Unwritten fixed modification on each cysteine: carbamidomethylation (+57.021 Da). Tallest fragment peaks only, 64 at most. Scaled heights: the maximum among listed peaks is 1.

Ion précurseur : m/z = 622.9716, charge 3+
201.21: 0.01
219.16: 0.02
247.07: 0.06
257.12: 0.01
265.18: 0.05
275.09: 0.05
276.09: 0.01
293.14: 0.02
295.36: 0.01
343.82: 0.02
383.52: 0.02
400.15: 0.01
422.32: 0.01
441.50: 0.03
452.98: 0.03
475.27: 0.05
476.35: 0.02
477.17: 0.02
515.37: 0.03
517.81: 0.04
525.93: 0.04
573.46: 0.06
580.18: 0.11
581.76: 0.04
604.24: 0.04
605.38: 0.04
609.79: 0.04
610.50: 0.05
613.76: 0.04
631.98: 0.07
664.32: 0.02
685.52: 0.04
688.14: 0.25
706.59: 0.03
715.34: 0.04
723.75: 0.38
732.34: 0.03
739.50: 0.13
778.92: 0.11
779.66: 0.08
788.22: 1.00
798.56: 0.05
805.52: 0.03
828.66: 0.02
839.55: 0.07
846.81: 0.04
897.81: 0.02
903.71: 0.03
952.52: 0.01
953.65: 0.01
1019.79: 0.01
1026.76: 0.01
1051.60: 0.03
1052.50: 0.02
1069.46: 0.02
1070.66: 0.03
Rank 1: [Acetyl]-SYEALVQHVIEDHER
Confidence in the match: more likely than not, 75%
Other contenders: other, less likely, 25%
Observed mass: 1865.893 Da
Peaks accounted for: 265.18 -> a2, 275.09 -> b2-H2O, 293.14 -> b2, 475.27 -> b4-H2O, 517.81 -> y8²⁺, 580.18 -> y14³⁺, 581.76 -> y9²⁺, 688.14 -> y11²⁺, 723.75 -> y12²⁺, 778.92 -> y13-H2O²⁺, 788.22 -> y13²⁺, 798.56 -> y6, 846.81 -> b14²⁺, 1069.46 -> b9

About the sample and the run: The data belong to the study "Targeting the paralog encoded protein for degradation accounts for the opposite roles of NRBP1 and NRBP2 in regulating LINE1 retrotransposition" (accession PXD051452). Species of origin: Homo sapiens. Recorded for this sample: strain: MCF-7; material: cells; extract: immunoprecipitate, in-gel trypsin digest. The digestion used trypsin. Fragment masses are of low resolution, good to about 0.5 m/z.